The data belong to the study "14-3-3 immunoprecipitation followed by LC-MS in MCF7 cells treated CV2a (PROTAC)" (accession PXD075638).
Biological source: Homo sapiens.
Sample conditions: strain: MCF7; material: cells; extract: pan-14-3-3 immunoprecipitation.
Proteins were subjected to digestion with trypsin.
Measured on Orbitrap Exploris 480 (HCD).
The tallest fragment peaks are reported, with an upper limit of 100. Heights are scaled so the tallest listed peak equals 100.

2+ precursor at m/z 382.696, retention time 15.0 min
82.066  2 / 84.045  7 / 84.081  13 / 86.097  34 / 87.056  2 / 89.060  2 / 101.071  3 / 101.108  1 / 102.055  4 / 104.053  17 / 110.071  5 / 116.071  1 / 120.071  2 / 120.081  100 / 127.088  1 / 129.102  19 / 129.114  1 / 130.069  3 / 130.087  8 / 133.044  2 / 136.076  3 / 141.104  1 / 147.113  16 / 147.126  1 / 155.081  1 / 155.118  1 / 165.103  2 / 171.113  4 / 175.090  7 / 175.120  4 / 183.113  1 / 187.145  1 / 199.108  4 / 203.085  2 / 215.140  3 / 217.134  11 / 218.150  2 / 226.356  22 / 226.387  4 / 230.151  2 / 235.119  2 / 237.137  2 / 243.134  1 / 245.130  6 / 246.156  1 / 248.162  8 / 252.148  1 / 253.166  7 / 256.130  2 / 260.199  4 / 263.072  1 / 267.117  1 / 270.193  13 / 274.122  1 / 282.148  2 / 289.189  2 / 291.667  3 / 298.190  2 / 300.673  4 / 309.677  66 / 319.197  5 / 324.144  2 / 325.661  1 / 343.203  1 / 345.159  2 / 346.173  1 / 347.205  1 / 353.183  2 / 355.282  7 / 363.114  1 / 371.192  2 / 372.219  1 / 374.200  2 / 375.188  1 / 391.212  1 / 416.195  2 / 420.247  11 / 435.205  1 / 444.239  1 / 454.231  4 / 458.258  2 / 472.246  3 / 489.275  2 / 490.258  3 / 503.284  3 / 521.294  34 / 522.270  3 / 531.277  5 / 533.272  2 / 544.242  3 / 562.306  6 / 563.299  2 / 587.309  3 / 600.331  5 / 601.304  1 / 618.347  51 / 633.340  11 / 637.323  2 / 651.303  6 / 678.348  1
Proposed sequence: MAC(+57.02)LAAK, 90%
Molecular formula: C31H57N9O9S2; Theoretical neutral mass: 763.3721 Da; Backbone bonds with an ion: 6 of 6; Protein: Unconventional myosin-XIX (MYO19, Q96H55); Location: 824-830; Protein's organism: Homo sapiens; Neutral mass: 763.377 Da; Residues whose order the peaks leave open: none
Marked peaks: 84.081 immonium K-NH3, 86.097 immonium L/I, 101.108 immonium K, 104.053 immonium M, 129.102 y1-H2O, 130.087 y1-NH3, 133.044 immonium C(cam), 147.113 y1, 175.090 a2, 203.085 b2, 218.150 y2, 289.189 y3, 363.114 b3, 562.306 y5, 633.340 y6